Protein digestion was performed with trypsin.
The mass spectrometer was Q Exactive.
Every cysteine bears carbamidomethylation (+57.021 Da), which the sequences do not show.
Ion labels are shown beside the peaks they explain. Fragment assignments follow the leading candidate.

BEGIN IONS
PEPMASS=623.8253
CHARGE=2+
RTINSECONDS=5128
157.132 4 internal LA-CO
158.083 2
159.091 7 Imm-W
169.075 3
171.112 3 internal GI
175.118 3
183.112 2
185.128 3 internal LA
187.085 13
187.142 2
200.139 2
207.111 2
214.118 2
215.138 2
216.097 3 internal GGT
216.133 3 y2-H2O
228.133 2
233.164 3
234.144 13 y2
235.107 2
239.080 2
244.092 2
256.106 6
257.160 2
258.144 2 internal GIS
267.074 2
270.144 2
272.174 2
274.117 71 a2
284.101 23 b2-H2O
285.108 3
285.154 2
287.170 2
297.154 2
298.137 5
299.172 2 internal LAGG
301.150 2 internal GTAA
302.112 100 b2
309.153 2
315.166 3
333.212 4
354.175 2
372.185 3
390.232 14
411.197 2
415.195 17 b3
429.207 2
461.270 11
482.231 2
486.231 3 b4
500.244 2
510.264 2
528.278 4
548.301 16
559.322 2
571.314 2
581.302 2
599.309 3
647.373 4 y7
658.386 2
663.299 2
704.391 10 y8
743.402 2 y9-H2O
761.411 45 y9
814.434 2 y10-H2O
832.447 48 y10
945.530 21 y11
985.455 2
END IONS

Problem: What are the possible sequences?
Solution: DWLAGGTAAGISK
Assignment confidence: 99%
Lower-ranked matches: none in contention